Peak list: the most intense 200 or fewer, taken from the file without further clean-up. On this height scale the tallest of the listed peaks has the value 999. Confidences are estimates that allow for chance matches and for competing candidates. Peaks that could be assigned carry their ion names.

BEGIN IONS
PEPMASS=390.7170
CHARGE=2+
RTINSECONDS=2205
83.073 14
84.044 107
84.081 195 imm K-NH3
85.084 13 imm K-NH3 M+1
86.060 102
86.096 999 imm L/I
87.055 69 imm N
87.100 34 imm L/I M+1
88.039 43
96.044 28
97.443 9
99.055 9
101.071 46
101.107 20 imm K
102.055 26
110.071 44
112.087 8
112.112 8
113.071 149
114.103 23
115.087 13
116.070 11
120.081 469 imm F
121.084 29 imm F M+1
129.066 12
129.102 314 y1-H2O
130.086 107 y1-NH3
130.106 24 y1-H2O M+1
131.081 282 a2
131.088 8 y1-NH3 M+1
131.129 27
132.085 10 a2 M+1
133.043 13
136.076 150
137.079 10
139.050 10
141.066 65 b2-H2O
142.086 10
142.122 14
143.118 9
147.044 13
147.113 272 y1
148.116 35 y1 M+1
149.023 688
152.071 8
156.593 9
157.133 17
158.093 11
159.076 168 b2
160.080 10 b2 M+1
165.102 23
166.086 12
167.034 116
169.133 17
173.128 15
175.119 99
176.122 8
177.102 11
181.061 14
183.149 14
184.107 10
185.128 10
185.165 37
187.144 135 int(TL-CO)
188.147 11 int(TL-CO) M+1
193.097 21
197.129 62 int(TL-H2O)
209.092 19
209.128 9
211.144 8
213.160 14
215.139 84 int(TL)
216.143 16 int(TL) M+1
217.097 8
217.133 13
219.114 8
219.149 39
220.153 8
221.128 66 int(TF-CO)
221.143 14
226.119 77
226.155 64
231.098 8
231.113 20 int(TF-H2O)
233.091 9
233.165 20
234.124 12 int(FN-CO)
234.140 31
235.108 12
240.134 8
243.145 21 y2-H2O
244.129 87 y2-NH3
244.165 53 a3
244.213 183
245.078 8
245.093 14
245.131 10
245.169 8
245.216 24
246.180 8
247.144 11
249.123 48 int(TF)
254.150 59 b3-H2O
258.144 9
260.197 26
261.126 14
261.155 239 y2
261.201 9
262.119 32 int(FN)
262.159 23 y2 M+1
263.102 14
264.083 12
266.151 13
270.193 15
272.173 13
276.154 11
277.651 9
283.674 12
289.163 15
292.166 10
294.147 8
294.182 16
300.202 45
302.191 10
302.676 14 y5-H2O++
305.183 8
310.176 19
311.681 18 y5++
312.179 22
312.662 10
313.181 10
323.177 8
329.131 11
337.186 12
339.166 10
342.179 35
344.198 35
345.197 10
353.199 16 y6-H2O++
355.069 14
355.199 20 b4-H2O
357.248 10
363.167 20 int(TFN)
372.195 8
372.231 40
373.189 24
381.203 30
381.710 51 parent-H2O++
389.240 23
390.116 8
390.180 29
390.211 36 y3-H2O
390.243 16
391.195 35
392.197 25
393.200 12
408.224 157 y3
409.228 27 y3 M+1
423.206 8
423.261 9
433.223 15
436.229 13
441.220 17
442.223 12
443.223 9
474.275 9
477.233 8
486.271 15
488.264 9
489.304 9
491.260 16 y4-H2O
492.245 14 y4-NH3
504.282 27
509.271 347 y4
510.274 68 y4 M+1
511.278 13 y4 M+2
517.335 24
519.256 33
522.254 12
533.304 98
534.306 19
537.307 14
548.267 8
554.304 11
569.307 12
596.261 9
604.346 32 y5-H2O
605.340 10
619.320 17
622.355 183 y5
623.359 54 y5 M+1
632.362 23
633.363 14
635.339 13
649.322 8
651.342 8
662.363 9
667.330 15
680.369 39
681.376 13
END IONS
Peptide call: GTLTFNK [99%]
Molecular formula: C35H57N9O11 | Explained intensity: 57% | Cleavages seen: 5 of 6 | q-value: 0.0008 | Protein's organism: Entamoeba histolytica | Neutral mass: 779.419 Da | Order taken from the database: G1-T2

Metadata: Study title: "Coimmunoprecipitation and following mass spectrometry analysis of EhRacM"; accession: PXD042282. The analysed material came from Entamoeba histolytica HM-1:IMSS. Sample details: strain: HM-1:IMSS; material: trophozoites; genotype: empty vector (pEhEx-HA mock); treatment: DSP crosslinking; medium: BIS medium; extract: anti-HA co-immunoprecipitation eluate. The digestion used trypsin. Data were collected on Orbitrap Fusion Lumos.